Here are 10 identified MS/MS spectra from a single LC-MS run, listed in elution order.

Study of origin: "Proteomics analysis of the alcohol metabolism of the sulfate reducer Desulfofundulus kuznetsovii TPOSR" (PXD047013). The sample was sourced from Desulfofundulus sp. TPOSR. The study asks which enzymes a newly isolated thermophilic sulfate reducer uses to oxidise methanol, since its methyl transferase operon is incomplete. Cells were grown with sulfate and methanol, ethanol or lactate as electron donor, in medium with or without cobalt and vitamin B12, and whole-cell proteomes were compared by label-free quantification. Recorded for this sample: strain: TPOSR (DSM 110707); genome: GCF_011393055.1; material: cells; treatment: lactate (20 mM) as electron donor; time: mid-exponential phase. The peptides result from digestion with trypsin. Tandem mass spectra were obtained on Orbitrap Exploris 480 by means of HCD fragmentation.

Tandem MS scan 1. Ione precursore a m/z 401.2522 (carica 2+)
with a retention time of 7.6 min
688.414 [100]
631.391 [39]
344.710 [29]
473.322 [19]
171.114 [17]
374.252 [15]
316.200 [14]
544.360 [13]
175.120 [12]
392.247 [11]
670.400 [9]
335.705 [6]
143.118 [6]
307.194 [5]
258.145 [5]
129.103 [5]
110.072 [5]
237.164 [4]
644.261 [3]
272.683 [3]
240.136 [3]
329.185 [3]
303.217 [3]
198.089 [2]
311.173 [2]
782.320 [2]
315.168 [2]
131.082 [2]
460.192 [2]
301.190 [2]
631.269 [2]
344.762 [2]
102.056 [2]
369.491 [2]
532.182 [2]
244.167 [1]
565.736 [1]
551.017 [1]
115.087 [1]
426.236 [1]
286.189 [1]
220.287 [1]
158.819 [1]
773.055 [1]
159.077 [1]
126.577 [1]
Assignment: IGSAVAKR
Assignment confidence: 99%
Share of listed intensity explained: 89%; Bonds covered: 7 of 7; Protein: D-3-phosphoglycerate dehydrogenase (GFC01_12310, A0A6N7ISH2); Observed mass: 800.490 Da; Residues whose order the peaks leave open: none
Annotated peaks: 175.12 [y(1)]; 303.22 [y(2)]; 374.25 [y(3)]; 473.32 [y(4)]; 237.16 [y(4)^2+]; 544.36 [y(5)]; 272.68 [y(5)^2+]; 631.39 [y(6)]; 316.20 [y(6)^2+]; 688.41 [y(7)]; 344.71 [y(7)^2+]; 171.11 [b(2)]; 258.15 [b(3)]; 329.19 [b(4)]; 286.19 [y(2)-17]; 307.19 [y(6)-18^2+]; 670.40 [y(7)-18]; 335.71 [y(7)-18^2+]; 240.14 [b(3)-18]; 311.17 [b(4)-18]; 143.12 [a(2)]; 301.19 [a(4)]; 392.25 [precursor-18^2+]; 131.08 [int(SA-28)]; 159.08 [int(SA)]; 315.17 [int(GSAV)]

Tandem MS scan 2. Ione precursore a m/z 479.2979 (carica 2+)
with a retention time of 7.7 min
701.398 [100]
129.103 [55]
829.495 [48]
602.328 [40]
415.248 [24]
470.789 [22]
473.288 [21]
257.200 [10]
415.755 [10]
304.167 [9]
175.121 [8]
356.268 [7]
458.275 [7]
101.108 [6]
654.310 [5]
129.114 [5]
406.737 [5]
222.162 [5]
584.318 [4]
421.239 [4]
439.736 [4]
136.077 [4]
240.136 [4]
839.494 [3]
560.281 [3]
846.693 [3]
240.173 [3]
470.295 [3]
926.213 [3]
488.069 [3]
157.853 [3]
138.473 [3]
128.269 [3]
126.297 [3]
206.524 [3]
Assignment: KKVEGLQR
Assignment confidence: 99%
Share of listed intensity explained: 70%; Bonds covered: 5 of 7; Protein: Uncharacterized protein (SAMN02745219_02690, A0A1M6JSQ7); Observed mass: 956.581 Da; Residues whose order the peaks leave open: G5-Q7
Annotated peaks: 175.12 [y(1)]; 473.29 [y(4)]; 602.33 [y(5)]; 701.40 [y(6)]; 829.50 [y(7)]; 415.25 [y(7)^2+]; 257.20 [b(2)]; 356.27 [b(3)]; 584.32 [y(5)-18]; 406.74 [y(7)-17^2+]; 240.17 [b(2)-17]; 101.11 [a(1)]; 470.30 [precursor-18^2+]; 470.79 [precursor-17^2+]; 129.11 [Imm-R]

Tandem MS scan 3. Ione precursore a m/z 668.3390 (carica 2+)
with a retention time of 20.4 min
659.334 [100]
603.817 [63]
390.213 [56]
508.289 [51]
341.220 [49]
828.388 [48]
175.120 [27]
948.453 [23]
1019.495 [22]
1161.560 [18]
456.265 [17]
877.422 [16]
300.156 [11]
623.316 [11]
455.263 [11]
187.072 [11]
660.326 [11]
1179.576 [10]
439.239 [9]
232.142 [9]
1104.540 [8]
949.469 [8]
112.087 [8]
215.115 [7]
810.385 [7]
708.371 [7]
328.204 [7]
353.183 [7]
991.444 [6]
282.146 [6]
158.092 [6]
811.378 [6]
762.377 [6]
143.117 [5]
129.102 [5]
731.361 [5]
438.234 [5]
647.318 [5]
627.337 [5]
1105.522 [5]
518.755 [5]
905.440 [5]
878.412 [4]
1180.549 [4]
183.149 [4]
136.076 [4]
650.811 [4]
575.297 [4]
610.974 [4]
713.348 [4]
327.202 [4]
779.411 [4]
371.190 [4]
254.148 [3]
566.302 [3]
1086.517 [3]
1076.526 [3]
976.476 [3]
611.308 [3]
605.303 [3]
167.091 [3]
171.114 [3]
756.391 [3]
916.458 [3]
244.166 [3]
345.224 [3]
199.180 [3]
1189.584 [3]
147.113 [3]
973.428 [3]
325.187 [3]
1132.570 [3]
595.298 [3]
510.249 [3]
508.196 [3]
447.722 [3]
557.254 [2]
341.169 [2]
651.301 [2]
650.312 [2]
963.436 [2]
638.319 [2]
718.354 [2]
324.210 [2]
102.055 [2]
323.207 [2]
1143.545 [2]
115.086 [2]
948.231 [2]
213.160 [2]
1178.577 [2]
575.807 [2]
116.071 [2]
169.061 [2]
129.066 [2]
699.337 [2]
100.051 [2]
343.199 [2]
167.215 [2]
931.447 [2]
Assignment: EGLAADRDYLGR
Assignment confidence: 99%
Share of listed intensity explained: 70%; Bonds covered: 11 of 11; Observed mass: 1334.663 Da; Residues whose order the peaks leave open: none
Annotated peaks: 175.12 [y(1)]; 232.14 [y(2)]; 345.22 [y(3)]; 508.29 [y(4)]; 623.32 [y(5)]; 779.41 [y(6)]; 390.21 [y(6)^2+]; 447.72 [y(7)^2+]; 518.76 [y(9)^2+]; 575.30 [y(10)^2+]; 603.82 [y(11)^2+]; 187.07 [b(2)]; 300.16 [b(3)]; 371.19 [b(4)]; 557.25 [b(6)]; 713.35 [b(7)]; 828.39 [b(8)]; 991.44 [b(9)]; 1104.54 [b(10)]; 1161.56 [b(11)]; 158.09 [y(1)-17]; 215.12 [y(2)-17]; 328.20 [y(3)-17]; 605.30 [y(5)-18]; 762.38 [y(6)-17]; 877.42 [y(7)-17]; 948.45 [y(8)-17]; 1019.50 [y(9)-17]; 510.25 [y(9)-17^2+]; 1132.57 [y(10)-17]; 566.30 [y(10)-18^2+]; 1189.58 [y(11)-17]; 595.30 [y(11)-17^2+]; 169.06 [b(2)-18]; 282.15 [b(3)-18]; 353.18 [b(4)-18]; 810.39 [b(8)-18]; 973.43 [b(9)-18]; 1086.52 [b(10)-18]; 1143.55 [b(11)-18]; 102.06 [a(1)]; 343.20 [a(4)]; 659.33 [precursor-18^2+]; 143.12 [int(GL-28)]; 171.11 [int(GL)]; 112.09 [Imm-R-17]; 136.08 [Imm-Y]

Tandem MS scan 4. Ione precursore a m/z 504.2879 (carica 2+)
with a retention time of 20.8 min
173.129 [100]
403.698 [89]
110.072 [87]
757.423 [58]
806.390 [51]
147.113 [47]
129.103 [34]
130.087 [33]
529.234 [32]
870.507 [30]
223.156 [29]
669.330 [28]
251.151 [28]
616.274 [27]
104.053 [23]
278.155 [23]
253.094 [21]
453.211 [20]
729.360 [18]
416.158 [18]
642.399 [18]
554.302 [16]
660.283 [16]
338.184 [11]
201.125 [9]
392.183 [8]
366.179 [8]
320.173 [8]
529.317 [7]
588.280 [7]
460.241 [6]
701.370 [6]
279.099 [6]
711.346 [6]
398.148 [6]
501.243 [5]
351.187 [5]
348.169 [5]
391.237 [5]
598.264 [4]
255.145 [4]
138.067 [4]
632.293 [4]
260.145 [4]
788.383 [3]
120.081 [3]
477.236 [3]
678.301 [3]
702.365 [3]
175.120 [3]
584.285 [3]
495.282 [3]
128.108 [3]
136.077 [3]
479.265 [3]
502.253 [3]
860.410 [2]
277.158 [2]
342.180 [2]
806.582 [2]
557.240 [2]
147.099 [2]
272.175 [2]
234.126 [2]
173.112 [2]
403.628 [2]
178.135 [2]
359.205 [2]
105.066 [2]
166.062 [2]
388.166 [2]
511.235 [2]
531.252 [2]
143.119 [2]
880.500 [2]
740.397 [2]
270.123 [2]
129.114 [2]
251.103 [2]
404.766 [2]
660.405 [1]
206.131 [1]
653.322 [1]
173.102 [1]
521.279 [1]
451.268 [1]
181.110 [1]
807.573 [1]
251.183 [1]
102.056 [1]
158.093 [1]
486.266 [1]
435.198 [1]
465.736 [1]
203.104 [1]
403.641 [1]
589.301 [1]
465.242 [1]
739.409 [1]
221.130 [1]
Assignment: HLDIGLSPR
Assignment confidence: 99%
Share of listed intensity explained: 28%; Bonds covered: 7 of 8; Protein: Methyl-accepting chemotaxis protein (MCP) signalling domain-containing protein (SAMN02745219_00169, A0A1M6AJB6); Observed mass: 1006.561 Da; Residues whose order the peaks leave open: G5-L6
Annotated peaks: 175.12 [y(1)]; 272.18 [y(2)]; 359.21 [y(3)]; 529.32 [y(5)]; 642.40 [y(6)]; 757.42 [y(7)]; 870.51 [y(8)]; 251.15 [b(2)]; 366.18 [b(3)]; 479.27 [b(4)]; 158.09 [y(1)-17]; 255.15 [y(2)-17]; 342.18 [y(3)-17]; 739.41 [y(7)-18]; 740.40 [y(7)-17]; 348.17 [b(3)-18]; 223.16 [a(2)]; 338.18 [a(3)]; 451.27 [a(4)]; 495.28 [precursor-18^2+]; 110.07 [Imm-H]; 129.11 [Imm-R]

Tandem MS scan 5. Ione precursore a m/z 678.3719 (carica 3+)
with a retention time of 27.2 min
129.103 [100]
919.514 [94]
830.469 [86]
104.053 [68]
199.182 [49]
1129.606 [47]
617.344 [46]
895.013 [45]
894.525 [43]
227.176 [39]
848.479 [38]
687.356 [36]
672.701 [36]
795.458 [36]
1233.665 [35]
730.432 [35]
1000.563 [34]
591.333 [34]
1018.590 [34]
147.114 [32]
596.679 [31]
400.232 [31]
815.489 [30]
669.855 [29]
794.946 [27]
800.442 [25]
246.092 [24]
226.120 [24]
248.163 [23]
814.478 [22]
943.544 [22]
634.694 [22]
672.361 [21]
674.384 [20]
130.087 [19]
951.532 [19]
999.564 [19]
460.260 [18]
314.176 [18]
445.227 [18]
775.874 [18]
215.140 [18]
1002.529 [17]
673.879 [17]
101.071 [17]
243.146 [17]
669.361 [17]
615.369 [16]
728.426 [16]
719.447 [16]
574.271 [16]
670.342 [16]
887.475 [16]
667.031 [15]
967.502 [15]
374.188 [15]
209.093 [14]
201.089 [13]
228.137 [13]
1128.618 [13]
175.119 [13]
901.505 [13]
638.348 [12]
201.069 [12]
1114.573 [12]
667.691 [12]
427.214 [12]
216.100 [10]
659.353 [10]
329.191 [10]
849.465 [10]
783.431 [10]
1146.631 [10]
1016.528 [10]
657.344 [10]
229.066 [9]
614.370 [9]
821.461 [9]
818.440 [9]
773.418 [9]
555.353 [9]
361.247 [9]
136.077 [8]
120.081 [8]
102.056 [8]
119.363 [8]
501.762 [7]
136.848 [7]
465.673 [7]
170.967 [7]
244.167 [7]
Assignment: MNKAELISQVAEKTELTK
Assignment confidence: 99%
Share of listed intensity explained: 70%; Bonds covered: 16 of 17; Protein: DNA-binding protein HU-beta (SAMN02745219_01013, A0A1M6DV52); Observed mass: 2032.094 Da; Residues whose order the peaks leave open: T14-E15
Annotated peaks: 147.11 [y(1)]; 248.16 [y(2)]; 361.25 [y(3)]; 591.33 [y(5)]; 719.45 [y(6)]; 848.48 [y(7)]; 919.51 [y(8)]; 460.26 [y(8)^2+]; 1018.59 [y(9)]; 1146.63 [y(10)]; 1233.67 [y(11)]; 617.34 [y(11)^2+]; 673.88 [y(12)^2+]; 730.43 [y(13)^2+]; 794.95 [y(14)^2+]; 830.47 [y(15)^2+]; 894.53 [y(16)^2+]; 596.68 [y(16)^3+]; 951.53 [y(17)^2+]; 634.69 [y(17)^3+]; 246.09 [b(2)]; 374.19 [b(3)]; 445.23 [b(4)]; 574.27 [b(5)]; 687.36 [b(6)]; 800.44 [b(7)]; 887.48 [b(8)]; 129.10 [y(1)-18]; 130.09 [y(1)-17]; 901.51 [y(8)-18]; 1000.56 [y(9)-18]; 1128.62 [y(10)-18]; 1129.61 [y(10)-17]; 821.46 [y(15)-18^2+]; 229.07 [b(2)-17]; 427.21 [b(4)-18]; 672.36 [precursor-18^3+]; 672.70 [precursor-17^3+]; 199.18 [int(LI-28)]; 201.09 [int(AE)]; 215.14 [int(LT)]; 216.10 [int(SQ)]; 227.18 [int(LI)]; 228.14 [int(QV)]; 243.15 [int(NK)]; 314.18 [int(AEL)]; 101.07 [Imm-Q]; 102.06 [Imm-E]; 104.05 [Imm-M]; 674.38 [y(12)^2+ 13C]

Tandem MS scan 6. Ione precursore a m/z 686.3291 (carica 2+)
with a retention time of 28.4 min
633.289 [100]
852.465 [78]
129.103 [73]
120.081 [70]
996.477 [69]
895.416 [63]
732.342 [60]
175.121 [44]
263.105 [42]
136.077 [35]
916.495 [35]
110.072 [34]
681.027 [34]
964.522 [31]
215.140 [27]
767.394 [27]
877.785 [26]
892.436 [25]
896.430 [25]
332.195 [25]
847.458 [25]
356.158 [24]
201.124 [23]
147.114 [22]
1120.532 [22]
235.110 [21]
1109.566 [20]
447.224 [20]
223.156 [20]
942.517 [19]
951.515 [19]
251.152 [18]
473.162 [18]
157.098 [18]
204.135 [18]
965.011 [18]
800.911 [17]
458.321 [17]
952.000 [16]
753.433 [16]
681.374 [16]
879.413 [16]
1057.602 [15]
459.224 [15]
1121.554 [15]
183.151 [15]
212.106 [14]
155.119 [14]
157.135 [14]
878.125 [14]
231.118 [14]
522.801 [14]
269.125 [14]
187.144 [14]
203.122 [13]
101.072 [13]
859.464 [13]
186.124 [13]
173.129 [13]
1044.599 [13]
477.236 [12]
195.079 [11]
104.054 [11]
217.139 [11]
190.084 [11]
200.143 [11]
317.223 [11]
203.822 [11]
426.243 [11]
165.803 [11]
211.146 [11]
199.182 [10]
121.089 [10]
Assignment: FDLTYVGEDGQK
Assignment confidence: 99%
Share of listed intensity explained: 34%; Bonds covered: 7 of 11; Observed mass: 1370.644 Da; Residues whose order the peaks leave open: F1-D2, Y5-V6, G7-E8, G10-Q11
Annotated peaks: 147.11 [y(1)]; 332.20 [y(3)]; 447.22 [y(4)]; 633.29 [y(6)]; 895.42 [y(8)]; 996.48 [y(9)]; 1109.57 [y(10)]; 263.11 [b(2)]; 477.24 [b(4)]; 129.10 [y(1)-18]; 459.22 [b(4)-18]; 235.11 [a(2)]; 101.07 [Imm-Q]; 120.08 [Imm-F]; 136.08 [Imm-Y]

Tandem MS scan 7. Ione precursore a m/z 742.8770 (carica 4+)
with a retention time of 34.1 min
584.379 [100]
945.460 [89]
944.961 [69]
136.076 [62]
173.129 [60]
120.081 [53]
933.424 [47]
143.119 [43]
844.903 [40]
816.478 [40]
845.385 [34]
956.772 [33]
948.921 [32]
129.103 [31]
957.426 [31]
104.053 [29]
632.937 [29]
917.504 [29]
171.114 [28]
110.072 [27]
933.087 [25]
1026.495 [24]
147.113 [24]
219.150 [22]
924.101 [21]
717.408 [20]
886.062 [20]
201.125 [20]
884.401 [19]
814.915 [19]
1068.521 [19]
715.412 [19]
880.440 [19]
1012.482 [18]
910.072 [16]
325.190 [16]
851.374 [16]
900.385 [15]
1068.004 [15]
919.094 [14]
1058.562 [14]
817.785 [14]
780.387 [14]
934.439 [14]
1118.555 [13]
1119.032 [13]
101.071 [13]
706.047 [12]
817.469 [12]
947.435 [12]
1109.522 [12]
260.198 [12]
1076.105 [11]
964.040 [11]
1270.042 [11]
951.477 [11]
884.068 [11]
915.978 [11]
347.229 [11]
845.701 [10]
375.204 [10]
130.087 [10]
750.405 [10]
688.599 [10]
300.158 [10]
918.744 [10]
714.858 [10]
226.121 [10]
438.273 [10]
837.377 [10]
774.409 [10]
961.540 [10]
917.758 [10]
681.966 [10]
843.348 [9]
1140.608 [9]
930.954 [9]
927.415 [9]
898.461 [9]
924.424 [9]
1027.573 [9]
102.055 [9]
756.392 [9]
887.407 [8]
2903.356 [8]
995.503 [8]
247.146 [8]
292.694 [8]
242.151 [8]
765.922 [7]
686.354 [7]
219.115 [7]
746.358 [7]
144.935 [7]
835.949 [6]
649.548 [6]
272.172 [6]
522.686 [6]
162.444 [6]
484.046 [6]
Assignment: SLGPFEPHRLHLDEMEYTTMPQVLK
Assignment confidence: 90%
Share of listed intensity explained: 46%; Bonds covered: 11 of 24; Protein: Fructose-1,6-bisphosphate aldolase/phosphatase (fbp, A0A1M6EZI1); Observed mass: 2967.479 Da; Residues whose order the peaks leave open: S1-L2, G3-D13, P21-V23
Annotated peaks: 147.11 [y(1)]; 260.20 [y(2)]; 584.38 [y(5)]; 292.69 [y(5)^2+]; 715.41 [y(6)]; 816.48 [y(7)]; 917.50 [y(8)]; 201.13 [b(2)]; 750.41 [b(13)^2+]; 814.92 [b(14)^2+]; 880.44 [b(15)^2+]; 944.96 [b(16)^2+]; 1026.50 [b(17)^2+]; 129.10 [y(1)-18]; 130.09 [y(1)-17]; 1068.00 [b(18)-18^2+]; 1068.52 [b(18)-17^2+]; 1118.56 [b(19)-18^2+]; 1119.03 [b(19)-17^2+]; 173.13 [a(2)]; 325.19 [int(PQV)]; 438.27 [int(PQVL)]; 101.07 [Imm-Q]; 102.06 [Imm-E]; 104.05 [Imm-M]; 110.07 [Imm-H]; 120.08 [Imm-F]; 136.08 [Imm-Y]; 945.46 [b(16)^2+ 13C]

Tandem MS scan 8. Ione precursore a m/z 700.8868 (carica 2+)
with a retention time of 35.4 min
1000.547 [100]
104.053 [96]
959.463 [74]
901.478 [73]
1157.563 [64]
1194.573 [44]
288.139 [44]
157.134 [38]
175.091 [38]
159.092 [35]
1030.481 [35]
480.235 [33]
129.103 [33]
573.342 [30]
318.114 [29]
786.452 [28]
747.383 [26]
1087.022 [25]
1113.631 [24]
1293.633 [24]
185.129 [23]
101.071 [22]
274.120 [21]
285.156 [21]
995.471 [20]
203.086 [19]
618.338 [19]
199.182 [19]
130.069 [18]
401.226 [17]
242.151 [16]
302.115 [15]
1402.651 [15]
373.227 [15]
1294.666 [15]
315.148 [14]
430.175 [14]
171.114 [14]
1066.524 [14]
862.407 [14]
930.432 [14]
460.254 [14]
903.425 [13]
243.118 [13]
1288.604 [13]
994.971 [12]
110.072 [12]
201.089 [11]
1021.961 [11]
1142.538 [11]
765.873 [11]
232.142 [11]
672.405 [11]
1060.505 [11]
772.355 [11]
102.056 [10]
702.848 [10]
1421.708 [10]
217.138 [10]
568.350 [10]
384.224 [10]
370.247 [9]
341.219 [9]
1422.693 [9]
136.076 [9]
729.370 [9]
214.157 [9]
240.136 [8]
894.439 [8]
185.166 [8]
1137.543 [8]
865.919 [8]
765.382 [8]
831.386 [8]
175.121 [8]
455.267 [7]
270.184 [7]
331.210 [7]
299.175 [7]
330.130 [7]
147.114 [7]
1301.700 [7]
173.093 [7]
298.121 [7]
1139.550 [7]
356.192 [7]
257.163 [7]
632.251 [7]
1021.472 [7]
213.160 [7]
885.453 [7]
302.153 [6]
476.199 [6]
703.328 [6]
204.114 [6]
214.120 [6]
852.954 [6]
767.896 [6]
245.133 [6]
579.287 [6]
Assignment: VGMIVDNVLEVGR
Assignment confidence: 99%
Share of listed intensity explained: 31%; Bonds covered: 11 of 12; Protein: Chemotaxis protein CheW (SAMN02745219_00455, A0A1M6BNE9); Observed mass: 1399.759 Da; Residues whose order the peaks leave open: G2-M3
Annotated peaks: 175.12 [y(1)]; 232.14 [y(2)]; 331.21 [y(3)]; 460.25 [y(4)]; 573.34 [y(5)]; 672.41 [y(6)]; 786.45 [y(7)]; 901.48 [y(8)]; 1000.55 [y(9)]; 1113.63 [y(10)]; 1301.70 [y(12)]; 288.14 [b(3)]; 401.23 [b(4)]; 729.37 [b(7)]; 129.10 [a(2)]; 373.23 [a(4)]; 302.15 [int(GMI)]; 102.06 [Imm-E]; 104.05 [Imm-M]
Probably mixed in: LAGGVAVIQVGAATETEMKEK (3+, m/z 701.38): 147.11 [y(1)]; 185.13 [b(2)]; 242.15 [b(3)]; 299.18 [b(4)]; 568.35 [b(7)]; 765.38 [y(6)]; 995.47 [y(8)]; 1194.57 [y(11)]; 1421.71 [y(13)]

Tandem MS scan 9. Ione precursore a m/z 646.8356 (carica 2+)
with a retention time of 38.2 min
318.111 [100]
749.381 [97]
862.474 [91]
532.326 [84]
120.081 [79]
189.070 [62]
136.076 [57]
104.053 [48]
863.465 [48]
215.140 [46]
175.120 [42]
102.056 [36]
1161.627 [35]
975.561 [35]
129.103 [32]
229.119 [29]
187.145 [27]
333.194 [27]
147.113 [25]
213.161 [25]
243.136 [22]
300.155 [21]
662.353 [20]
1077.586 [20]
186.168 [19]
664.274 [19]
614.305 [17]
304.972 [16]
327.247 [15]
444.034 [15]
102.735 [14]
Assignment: MGEILSSLEWK
Assignment confidence: 99%
Share of listed intensity explained: 57%; Bonds covered: 8 of 10; Observed mass: 1291.657 Da; Residues whose order the peaks leave open: S7-E9
Annotated peaks: 147.11 [y(1)]; 333.19 [y(2)]; 662.35 [y(5)]; 749.38 [y(6)]; 862.47 [y(7)]; 975.56 [y(8)]; 1161.63 [y(10)]; 189.07 [b(2)]; 318.11 [b(3)]; 129.10 [y(1)-18]; 215.14 [int(EI-28)]; 243.14 [int(EI)]; 300.16 [int(GEI)]; 102.06 [Imm-E]; 104.05 [Imm-M]

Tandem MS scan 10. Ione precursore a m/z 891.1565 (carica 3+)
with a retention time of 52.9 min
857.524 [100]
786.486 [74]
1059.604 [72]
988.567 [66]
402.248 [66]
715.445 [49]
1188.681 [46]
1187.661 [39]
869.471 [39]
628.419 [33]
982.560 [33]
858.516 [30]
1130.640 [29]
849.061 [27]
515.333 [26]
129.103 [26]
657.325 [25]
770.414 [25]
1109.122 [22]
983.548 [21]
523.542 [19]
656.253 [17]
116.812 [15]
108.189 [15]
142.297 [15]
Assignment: LVKEGEAAALVSAGSTGAAMAASLLGLGR
Assignment confidence: 90%
Share of listed intensity explained: 67%; Bonds covered: 12 of 28; Protein: Phosphate acyltransferase (plsX, A0A1M6ELE4); Observed mass: 2670.448 Da; Residues whose order the peaks leave open: L1-A9, V11-T16, G26-R29
Annotated peaks: 402.25 [y(4)]; 515.33 [y(5)]; 628.42 [y(6)]; 715.45 [y(7)]; 786.49 [y(8)]; 857.52 [y(9)]; 988.57 [y(10)]; 1059.60 [y(11)]; 1130.64 [y(12)]; 1187.66 [y(13)]; 869.47 [b(9)]; 982.56 [b(10)]